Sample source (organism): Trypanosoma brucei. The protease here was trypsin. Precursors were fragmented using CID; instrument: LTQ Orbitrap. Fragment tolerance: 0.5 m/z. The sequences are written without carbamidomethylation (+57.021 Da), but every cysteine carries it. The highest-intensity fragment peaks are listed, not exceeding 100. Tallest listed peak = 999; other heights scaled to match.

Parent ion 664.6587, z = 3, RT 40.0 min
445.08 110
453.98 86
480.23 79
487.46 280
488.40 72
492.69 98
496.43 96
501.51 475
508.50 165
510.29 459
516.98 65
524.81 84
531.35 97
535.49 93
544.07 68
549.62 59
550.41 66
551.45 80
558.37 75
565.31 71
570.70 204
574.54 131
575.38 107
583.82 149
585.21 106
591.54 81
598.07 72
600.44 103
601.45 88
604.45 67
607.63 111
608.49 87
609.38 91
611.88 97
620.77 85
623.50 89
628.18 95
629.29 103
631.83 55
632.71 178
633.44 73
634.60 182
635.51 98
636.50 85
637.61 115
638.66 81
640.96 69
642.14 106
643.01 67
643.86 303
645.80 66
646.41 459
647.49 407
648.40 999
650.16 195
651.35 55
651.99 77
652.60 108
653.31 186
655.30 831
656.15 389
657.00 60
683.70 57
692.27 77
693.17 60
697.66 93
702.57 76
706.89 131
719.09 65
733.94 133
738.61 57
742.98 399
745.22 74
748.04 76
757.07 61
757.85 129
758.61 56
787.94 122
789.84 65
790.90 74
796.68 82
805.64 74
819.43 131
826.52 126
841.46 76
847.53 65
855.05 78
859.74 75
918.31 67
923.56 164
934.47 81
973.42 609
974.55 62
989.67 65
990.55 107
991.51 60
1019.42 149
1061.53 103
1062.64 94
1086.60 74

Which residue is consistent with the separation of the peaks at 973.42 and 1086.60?
They sit 113.18 apart, and that matches leucine or isoleucine (L/I) (residue mass 113.08).

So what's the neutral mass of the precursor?
Multiplying (m/z − 1.00728) by 3 gives a neutral mass of 1990.954 Da.

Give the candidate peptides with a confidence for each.
THQLPNNTIFCGTPYTK
ID confidence: very strong, 99%

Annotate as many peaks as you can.
453.98	b8(2+)
480.23	b4
487.46	y8(2+)
501.51	b9-H2O(2+)
510.29	b9(2+)
583.82	b10(2+)
609.38	y5
742.98	b13(2+)
757.07	y13(2+)
826.52	y7
923.56	b16(2+)
973.42	y8
974.55	y8 isotope
1019.42	b9
1086.60	y9

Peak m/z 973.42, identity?
m/z 973.42 = y8; the last 8 residues (FCGTPYTK), charge 1+.